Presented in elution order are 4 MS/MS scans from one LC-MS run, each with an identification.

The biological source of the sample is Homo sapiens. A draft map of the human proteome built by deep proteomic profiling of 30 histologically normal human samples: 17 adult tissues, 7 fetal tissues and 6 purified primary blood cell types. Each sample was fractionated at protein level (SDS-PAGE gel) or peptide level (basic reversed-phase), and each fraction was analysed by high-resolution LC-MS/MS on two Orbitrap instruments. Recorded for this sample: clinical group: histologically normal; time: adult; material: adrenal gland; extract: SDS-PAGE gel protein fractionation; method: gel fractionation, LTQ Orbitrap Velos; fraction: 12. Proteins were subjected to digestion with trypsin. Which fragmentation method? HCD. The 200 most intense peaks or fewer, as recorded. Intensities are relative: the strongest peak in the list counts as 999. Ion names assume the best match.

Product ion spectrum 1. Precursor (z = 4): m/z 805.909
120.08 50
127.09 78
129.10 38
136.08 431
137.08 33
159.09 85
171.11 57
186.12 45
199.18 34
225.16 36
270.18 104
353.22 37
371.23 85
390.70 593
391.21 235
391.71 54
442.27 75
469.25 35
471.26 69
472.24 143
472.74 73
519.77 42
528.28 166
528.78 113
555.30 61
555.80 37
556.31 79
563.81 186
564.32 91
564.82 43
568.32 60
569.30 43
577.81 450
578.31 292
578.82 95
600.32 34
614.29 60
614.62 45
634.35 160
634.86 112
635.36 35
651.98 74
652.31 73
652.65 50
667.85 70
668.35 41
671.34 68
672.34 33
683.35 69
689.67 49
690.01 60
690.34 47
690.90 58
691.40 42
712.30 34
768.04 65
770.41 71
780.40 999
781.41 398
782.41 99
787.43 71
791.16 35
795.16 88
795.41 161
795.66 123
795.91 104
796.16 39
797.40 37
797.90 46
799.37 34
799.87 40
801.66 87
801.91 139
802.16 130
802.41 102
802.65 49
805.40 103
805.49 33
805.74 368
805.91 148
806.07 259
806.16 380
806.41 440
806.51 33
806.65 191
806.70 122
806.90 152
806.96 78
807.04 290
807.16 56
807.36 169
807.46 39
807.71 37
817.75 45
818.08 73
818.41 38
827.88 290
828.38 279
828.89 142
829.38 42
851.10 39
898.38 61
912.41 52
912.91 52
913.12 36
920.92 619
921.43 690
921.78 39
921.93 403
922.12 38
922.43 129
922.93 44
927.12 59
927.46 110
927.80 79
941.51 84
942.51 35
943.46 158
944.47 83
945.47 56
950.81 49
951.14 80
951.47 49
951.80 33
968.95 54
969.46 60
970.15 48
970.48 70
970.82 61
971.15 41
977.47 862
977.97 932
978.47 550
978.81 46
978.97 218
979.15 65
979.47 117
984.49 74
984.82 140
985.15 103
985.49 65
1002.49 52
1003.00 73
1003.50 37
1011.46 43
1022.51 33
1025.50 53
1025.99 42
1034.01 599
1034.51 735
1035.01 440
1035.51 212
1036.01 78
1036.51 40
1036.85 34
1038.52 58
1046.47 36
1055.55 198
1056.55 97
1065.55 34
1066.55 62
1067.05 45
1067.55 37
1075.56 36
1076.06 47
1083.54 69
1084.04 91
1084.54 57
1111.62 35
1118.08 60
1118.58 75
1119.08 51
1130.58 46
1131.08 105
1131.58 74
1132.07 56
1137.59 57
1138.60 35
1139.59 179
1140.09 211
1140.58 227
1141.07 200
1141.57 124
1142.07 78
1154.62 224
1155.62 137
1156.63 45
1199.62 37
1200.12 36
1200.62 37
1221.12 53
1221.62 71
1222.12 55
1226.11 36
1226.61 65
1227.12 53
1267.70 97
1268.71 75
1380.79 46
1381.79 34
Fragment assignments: 469.25: y4; 568.32: y5; 683.35: y6; 780.40: y7; 390.70: y7 2+; 943.46: y8; 472.24: y8 2+; 799.37: y14 2+; 827.88: y15 2+; 920.92: y16 2+; 614.29: y16 3+; 977.47: y17 2+; 651.98: y17 3+; 1034.01: y18 2+; 689.67: y18 3+; 1083.54: y19 2+; 1226.11: y21 2+; 817.75: y21 3+; 927.12: y24 3+; 950.81: y25 3+; 984.49: y26 3+; 171.11: b2; 270.18: b3; 371.23: b4; 442.27: b5; 556.31: b6; 671.34: b7; 770.41: b8; 941.51: b9; 471.26: b9 2+; 1055.55: b10; 528.28: b10 2+; 1154.62: b11; 577.81: b11 2+; 1267.70: b12; 634.35: b12 2+; 1380.79: b13; 690.90: b13 2+; 1075.56: b20 2+; 1139.59: b21 2+; 1221.12: b22 2+; 129.10: y1-H2O; 912.41: y16-NH3 2+; 968.95: y17-NH3 2+; 353.22: b4-H2O; 1038.52: b10-NH3; 519.77: b10-NH3 2+; 1137.59: b11-NH3; 569.30: b11-NH3 2+; 1066.55: b20-H2O 2+; 1130.58: b21-H2O 2+; 1131.08: b21-NH3 2+; 801.66: parent-NH3 4+; 805.91: parent 4+; 136.08: Y immonium; 159.09: W immonium; 137.08: Y immonium M+1; 391.21: y7 2+ M+1; 391.71: y7 2+ M+2; 472.74: y8 2+ M+1; 528.78: b10 2+ M+1; 578.31: b11 2+ M+1; 578.82: b11 2+ M+2; 614.62: y16 3+ M+1; 634.86: b12 2+ M+1; 635.36: b12 2+ M+2; 652.31: y17 3+ M+1; 652.65: y17 3+ M+2; 672.34: b7 M+1; 690.01: y18 3+ M+1; 690.34: y18 3+ M+2; 691.40: b13 2+ M+1; 781.41: y7 M+1; 782.41: y7 M+2; 799.87: y14 2+ M+1; 801.91: parent-NH3 4+ M+1; 802.16: parent-NH3 4+ M+2; 802.41: parent-NH3 4+ M+3; 806.16: parent 4+ M+1; 806.41: parent 4+ M+2; 818.08: y21 3+ M+1; 818.41: y21 3+ M+2; 828.38: y15 2+ M+1; 828.89: y15 2+ M+2; 829.38: y15 2+ M+3; 912.91: y16-NH3 2+ M+1; 921.43: y16 2+ M+1; 921.93: y16 2+ M+2; 922.43: y16 2+ M+3; 927.46: y24 3+ M+1; 927.80: y24 3+ M+2; 942.51: b9 M+1; 944.47: y8 M+1; 945.47: y8 M+2; 951.14: y25 3+ M+1; 951.47: y25 3+ M+2; 951.80: y25 3+ M+3; 969.46: y17-NH3 2+ M+1; 977.97: y17 2+ M+1; 978.47: y17 2+ M+2; 978.97: y17 2+ M+3; 984.82: y26 3+ M+1; 985.15: y26 3+ M+2; 985.49: y26 3+ M+3; 1034.51: y18 2+ M+1; 1035.01: y18 2+ M+2; 1035.51: y18 2+ M+3; 1056.55: b10 M+1; 1067.05: b20-H2O 2+ M+1; 1067.55: b20-H2O 2+ M+2; 1076.06: b20 2+ M+1; 1084.04: y19 2+ M+1; 1084.54: y19 2+ M+2; 1131.58: b21-NH3 2+ M+1; 1132.07: b21-NH3 2+ M+2; 1138.60: b11-NH3 M+1; 1140.09: b21 2+ M+1; 1155.62: b11 M+1; 1156.63: b11 M+2; 1221.62: b22 2+ M+1; 1222.12: b22 2+ M+2; 1226.61: y21 2+ M+1; 1227.12: y21 2+ M+2; 1268.71: b12 M+1; 1381.79: b13 M+1
Proposed sequence: LGVTANDVK(+43.01)NVIIWGNHSSTQYPDVNHAK (confidence 99%)
Theoretical neutral mass: 3219.6061 Da
Explained intensity: 77%
Bonds covered: 20 of 28
Taxon: Homo sapiens

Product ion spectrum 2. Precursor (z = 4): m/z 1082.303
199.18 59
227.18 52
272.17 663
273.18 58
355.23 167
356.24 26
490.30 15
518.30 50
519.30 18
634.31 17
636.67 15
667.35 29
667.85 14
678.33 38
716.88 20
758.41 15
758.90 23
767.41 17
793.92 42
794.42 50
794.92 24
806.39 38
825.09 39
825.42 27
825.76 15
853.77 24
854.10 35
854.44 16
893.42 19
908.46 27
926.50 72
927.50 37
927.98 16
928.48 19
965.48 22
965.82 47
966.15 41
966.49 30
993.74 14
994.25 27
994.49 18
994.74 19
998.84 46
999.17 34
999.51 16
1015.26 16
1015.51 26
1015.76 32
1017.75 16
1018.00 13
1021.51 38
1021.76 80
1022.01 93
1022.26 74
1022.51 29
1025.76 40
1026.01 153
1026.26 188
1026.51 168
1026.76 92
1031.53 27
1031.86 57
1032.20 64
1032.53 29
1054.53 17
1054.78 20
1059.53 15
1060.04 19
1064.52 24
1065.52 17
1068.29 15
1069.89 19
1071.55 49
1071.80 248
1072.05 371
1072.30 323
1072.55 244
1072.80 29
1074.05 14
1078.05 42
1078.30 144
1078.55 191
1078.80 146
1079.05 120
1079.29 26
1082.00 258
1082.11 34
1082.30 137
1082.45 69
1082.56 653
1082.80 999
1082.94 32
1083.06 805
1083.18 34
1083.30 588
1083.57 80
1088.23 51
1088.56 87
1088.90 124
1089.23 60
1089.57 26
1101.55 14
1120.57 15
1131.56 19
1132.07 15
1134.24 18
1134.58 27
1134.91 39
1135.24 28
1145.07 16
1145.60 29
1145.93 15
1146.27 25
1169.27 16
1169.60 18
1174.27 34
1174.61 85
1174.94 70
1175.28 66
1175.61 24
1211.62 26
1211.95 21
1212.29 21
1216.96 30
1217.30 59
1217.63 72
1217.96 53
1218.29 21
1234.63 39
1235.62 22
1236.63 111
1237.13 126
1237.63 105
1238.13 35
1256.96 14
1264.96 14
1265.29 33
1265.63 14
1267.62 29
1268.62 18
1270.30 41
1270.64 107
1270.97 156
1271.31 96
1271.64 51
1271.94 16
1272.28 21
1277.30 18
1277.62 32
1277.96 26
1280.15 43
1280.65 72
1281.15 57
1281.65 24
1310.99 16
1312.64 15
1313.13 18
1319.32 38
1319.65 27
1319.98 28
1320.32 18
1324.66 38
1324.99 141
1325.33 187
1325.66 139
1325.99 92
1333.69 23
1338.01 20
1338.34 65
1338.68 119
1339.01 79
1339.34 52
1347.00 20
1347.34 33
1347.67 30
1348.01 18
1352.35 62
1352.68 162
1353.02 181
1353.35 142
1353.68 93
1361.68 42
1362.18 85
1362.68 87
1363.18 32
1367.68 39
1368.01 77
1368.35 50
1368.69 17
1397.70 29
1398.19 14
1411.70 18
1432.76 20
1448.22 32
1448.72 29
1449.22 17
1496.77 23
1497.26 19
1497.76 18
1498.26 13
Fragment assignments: 272.17: y2; 926.50: y8; 1267.62: y11; 634.31: y11 2+; 1059.53: y18 2+; 1131.56: y20 2+; 1236.63: y22 2+; 1280.15: y23 2+; 853.77: y23 3+; 1361.68: y24 2+; 965.48: y26 3+; 1031.53: y28 3+; 1088.23: y30 3+; 1174.27: y32 3+; 1216.96: y33 3+; 1270.30: y34 3+; 1324.66: y35 3+; 993.74: y35 4+; 1025.76: y36 4+; 227.18: b2; 355.23: b3; 518.30: b4; 678.33: b5; 806.39: b6; 893.42: b7; 1064.52: b8; 1234.63: b10; 1333.69: b11; 667.35: b11 2+; 1432.76: b12; 716.88: b12 2+; 767.41: b13 2+; 927.98: b16 2+; 1134.24: b30 3+; 1352.35: b36 3+; 758.41: b13-H2O 2+; 758.90: b13-NH3 2+; 793.92: b14-H2O 2+; 199.18: a2; 490.30: a4; 1078.05: parent-NH3 4+; 1082.30: parent 4+; 273.18: y2 M+1; 356.24: b3 M+1; 519.30: b4 M+1; 667.85: b11 2+ M+1; 794.42: b14-H2O 2+ M+1; 794.92: b14-H2O 2+ M+2; 854.10: y23 3+ M+1; 854.44: y23 3+ M+2; 927.50: y8 M+1; 928.48: b16 2+ M+1; 965.82: y26 3+ M+1; 966.15: y26 3+ M+2; 966.49: y26 3+ M+3; 1026.01: y36 4+ M+1; 1026.26: y36 4+ M+2; 1026.51: y36 4+ M+3; 1031.86: y28 3+ M+1; 1032.20: y28 3+ M+2; 1032.53: y28 3+ M+3; 1065.52: b8 M+1; 1078.30: parent-NH3 4+ M+1; 1078.55: parent-NH3 4+ M+2; 1078.80: parent-NH3 4+ M+3; 1082.56: parent 4+ M+1; 1082.80: parent 4+ M+2; 1083.06: parent 4+ M+3; 1088.56: y30 3+ M+1; 1088.90: y30 3+ M+2; 1089.23: y30 3+ M+3; 1132.07: y20 2+ M+1; 1134.58: b30 3+ M+1; 1134.91: b30 3+ M+2; 1135.24: b30 3+ M+3; 1174.61: y32 3+ M+1; 1174.94: y32 3+ M+2; 1175.28: y32 3+ M+3; 1217.30: y33 3+ M+1; 1217.63: y33 3+ M+2; 1217.96: y33 3+ M+3; 1235.62: b10 M+1; 1237.13: y22 2+ M+1; 1237.63: y22 2+ M+2; 1238.13: y22 2+ M+3; 1268.62: y11 M+1; 1270.64: y34 3+ M+1; 1270.97: y34 3+ M+2; 1271.31: y34 3+ M+3; 1280.65: y23 2+ M+1; 1281.15: y23 2+ M+2; 1281.65: y23 2+ M+3; 1324.99: y35 3+ M+1; 1325.33: y35 3+ M+2; 1325.66: y35 3+ M+3; 1352.68: b36 3+ M+1; 1353.02: b36 3+ M+2; 1353.35: b36 3+ M+3; 1362.18: y24 2+ M+1; 1362.68: y24 2+ M+2; 1363.18: y24 2+ M+3
Proposed sequence: LIQYC(+57.02)QSK(+43.01)GIVVTAYSPLGSPDRPWAKPEDPSLLEDPR (confidence 99%)
Theoretical neutral mass: 4325.1791 Da
Explained intensity: 64%
Bonds covered: 19 of 37
Taxon: Homo sapiens

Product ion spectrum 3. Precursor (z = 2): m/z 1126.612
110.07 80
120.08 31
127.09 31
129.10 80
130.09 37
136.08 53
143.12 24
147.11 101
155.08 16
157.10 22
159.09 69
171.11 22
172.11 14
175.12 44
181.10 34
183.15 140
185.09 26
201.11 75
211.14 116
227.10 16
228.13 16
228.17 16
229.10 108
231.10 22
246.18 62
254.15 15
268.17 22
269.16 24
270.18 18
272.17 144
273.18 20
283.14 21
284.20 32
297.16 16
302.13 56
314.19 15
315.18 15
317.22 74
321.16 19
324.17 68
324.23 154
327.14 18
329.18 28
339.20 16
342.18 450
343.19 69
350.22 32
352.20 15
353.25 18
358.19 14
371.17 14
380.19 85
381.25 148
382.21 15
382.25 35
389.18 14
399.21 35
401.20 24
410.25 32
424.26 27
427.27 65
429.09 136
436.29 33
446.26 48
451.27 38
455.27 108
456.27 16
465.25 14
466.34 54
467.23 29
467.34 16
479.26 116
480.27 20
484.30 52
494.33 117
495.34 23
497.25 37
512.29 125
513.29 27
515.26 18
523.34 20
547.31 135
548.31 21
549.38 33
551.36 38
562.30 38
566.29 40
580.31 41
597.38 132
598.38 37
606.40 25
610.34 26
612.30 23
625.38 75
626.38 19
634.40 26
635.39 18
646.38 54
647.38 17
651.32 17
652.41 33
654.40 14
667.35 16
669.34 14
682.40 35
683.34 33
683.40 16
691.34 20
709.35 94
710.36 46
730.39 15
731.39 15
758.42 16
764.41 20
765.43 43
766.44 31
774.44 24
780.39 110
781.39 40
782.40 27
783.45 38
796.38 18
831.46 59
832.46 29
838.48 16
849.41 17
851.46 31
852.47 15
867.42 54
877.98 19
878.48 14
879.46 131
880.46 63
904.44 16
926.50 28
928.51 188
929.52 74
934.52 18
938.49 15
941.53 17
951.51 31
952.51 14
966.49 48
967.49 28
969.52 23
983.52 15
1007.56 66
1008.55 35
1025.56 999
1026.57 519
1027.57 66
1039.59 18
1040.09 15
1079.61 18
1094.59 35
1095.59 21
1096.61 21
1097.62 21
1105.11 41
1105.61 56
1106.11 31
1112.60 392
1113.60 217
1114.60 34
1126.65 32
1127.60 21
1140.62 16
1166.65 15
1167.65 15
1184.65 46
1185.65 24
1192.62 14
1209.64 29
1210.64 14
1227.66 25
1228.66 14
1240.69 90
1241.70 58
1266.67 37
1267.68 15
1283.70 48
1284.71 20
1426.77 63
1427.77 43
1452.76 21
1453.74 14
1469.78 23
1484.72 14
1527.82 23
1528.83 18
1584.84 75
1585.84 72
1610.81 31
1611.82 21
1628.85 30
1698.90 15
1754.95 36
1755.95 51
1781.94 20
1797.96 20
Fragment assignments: 147.11: y1; 246.18: y2; 317.22: y3; 446.26: y4; 547.31: y5; 646.38: y6; 774.44: y7; 831.46: y8; 928.51: y9; 1025.56: y10; 1112.60: y11; 1283.70: y12; 1469.78: y13; 1797.96: y17; 229.10: b2; 342.18: b3; 455.27: b4; 512.29: b5; 625.38: b6; 682.40: b7; 783.45: b8; 969.52: b9; 1140.62: b10; 1227.66: b11; 129.10: y1-H2O; 130.09: y1-NH3; 228.17: y2-H2O; 1007.56: y10-H2O; 1094.59: y11-H2O; 1266.67: y12-NH3; 1452.76: y13-NH3; 1610.81: y15-NH3; 324.17: b3-H2O; 765.43: b8-H2O; 951.51: b9-H2O; 562.30: b10-NH3 2+; 1209.64: b11-H2O; 201.11: a2; 314.19: a3; 427.27: a4; 484.30: a5; 597.38: a6; 654.40: a7; 941.53: a9; 127.09: int PG-CO; 143.12: int LG-CO; 155.08: int PG; 157.10: int SP-CO; 171.11: int LG; 183.15: int PI-CO; 185.09: int SP; 211.14: int PI; 228.13: int QV; 231.10: int TE; 283.14: int PGQ; 284.20: int ILG; 302.13: int TEA; 324.23: int PIL; 329.18: int QVT; 358.19: int WK(+43.01); 380.19: int PPGQ; 381.25: int PILG; 382.21: int PGQV; 401.20: int VTEA; 479.26: int PPGQV; 494.33: int PILGL; 551.36: int PILGLG; 580.31: int PPGQVT; 159.09: W immonium; 343.19: b3 M+1; 382.25: int PILG M+1; 456.27: b4 M+1; 480.27: int PPGQV M+1; 495.34: int PILGL M+1; 513.29: b5 M+1; 548.31: y5 M+1; 598.38: a6 M+1; 626.38: b6 M+1; 647.38: y6 M+1; 683.40: b7 M+1; 766.44: b8-H2O M+1; 832.46: y8 M+1; 929.52: y9 M+1; 952.51: b9-H2O M+1; 1008.55: y10-H2O M+1; 1026.57: y10 M+1; 1027.57: y10 M+2; 1095.59: y11-H2O M+1; 1113.60: y11 M+1; 1114.60: y11 M+2; 1210.64: b11-H2O M+1; 1228.66: b11 M+1; 1267.68: y12-NH3 M+1; 1611.82: y15-NH3 M+1
Proposed sequence: MPILGLGTWK(+43.01)SPPGQVTEAVK (confidence 99%)
Theoretical neutral mass: 2251.2035 Da
Explained intensity: 67%
Bonds covered: 19 of 20
Taxon: Homo sapiens

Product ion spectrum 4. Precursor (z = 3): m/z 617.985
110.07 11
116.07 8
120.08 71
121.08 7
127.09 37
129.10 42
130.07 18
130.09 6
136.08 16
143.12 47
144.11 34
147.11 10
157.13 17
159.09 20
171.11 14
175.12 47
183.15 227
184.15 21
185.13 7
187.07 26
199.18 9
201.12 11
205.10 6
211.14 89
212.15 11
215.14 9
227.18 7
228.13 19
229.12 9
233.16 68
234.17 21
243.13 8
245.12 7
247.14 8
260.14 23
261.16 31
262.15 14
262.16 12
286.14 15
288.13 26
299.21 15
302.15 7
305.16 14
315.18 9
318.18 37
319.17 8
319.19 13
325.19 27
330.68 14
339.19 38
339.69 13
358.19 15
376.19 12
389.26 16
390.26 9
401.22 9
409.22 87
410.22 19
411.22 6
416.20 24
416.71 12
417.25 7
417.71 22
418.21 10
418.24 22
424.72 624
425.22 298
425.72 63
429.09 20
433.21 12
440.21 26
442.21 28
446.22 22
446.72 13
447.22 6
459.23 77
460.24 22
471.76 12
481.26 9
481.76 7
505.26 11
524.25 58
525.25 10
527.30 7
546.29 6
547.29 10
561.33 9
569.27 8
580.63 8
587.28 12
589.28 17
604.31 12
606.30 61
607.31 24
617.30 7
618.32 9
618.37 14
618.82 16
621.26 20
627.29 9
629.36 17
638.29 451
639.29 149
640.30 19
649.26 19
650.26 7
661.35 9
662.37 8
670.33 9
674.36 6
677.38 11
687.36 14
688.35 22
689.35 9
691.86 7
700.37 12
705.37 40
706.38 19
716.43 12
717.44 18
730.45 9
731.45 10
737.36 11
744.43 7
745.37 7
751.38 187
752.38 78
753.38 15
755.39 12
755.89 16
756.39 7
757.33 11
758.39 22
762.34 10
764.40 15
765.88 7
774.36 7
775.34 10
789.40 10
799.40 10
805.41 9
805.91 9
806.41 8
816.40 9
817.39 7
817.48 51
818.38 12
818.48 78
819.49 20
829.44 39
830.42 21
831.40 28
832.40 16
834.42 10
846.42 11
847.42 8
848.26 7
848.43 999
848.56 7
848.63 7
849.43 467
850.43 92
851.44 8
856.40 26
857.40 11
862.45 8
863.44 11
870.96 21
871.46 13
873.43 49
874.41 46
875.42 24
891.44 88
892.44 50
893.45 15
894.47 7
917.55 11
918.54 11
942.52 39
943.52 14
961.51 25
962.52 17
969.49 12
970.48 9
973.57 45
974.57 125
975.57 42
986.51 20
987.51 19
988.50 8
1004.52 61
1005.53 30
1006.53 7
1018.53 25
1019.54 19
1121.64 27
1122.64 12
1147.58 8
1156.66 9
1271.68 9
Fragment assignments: 175.12: y1; 262.15: y2; 409.22: y3; 524.25: y4; 638.29: y5; 751.38: y6; 376.19: y6 2+; 848.43: y7; 424.72: y7 2+; 961.51: y8; 481.26: y8 2+; 1018.53: y9; 1147.58: y10; 459.23: b3; 606.30: b4; 705.37: b5; 834.42: b6; 417.71: b6 2+; 891.44: b7; 446.22: b7 2+; 1004.52: b8; 245.12: y2-NH3; 621.26: y5-NH3; 830.42: y7-H2O; 831.40: y7-NH3; 416.20: y7-NH3 2+; 442.21: b3-NH3; 589.28: b4-NH3; 687.36: b5-H2O; 688.35: b5-NH3; 816.40: b6-H2O; 817.39: b6-NH3; 873.43: b7-H2O; 874.41: b7-NH3; 986.51: b8-H2O; 677.38: a5; 863.44: a7; 143.12: int GL-CO; 171.11: int GL; 183.15: int LP-CO; 187.07: int EG; 201.12: int VE-CO; 211.14: int LP; 228.13: int IN; 229.12: int VE; 247.14: int FV; 286.14: int VEG; 315.18: int WK; 325.19: int PIN; 433.21: int FVEG; 440.21: int PIND; 587.28: int PINDF; 120.08: F immonium; 159.09: W immonium; 121.08: F immonium M+1; 184.15: int LP-CO M+1; 212.15: int LP M+1; 410.22: y3 M+1; 411.22: y3 M+2; 416.71: y7-NH3 2+ M+1; 418.21: b6 2+ M+1; 425.22: y7 2+ M+1; 425.72: y7 2+ M+2; 446.72: b7 2+ M+1; 447.22: b7 2+ M+2; 460.24: b3 M+1; 481.76: y8 2+ M+1; 525.25: y4 M+1; 607.31: b4 M+1; 639.29: y5 M+1; 640.30: y5 M+2; 689.35: b5-NH3 M+1; 706.38: b5 M+1; 752.38: y6 M+1; 753.38: y6 M+2; 832.40: y7-NH3 M+1; 849.43: y7 M+1; 850.43: y7 M+2; 851.44: y7 M+3; 875.42: b7-NH3 M+1; 892.44: b7 M+1; 893.45: b7 M+2; 962.52: y8 M+1; 987.51: b8-H2O M+1; 988.50: b8-H2O M+2; 1005.53: b8 M+1; 1006.53: b8 M+2; 1019.54: y9 M+1
Proposed sequence: (+43.01)-TWKFVEGLPINDFSR (confidence 99%)
Theoretical neutral mass: 1850.9315 Da
Explained intensity: 75%
Bonds covered: 12 of 14
Taxon: Homo sapiens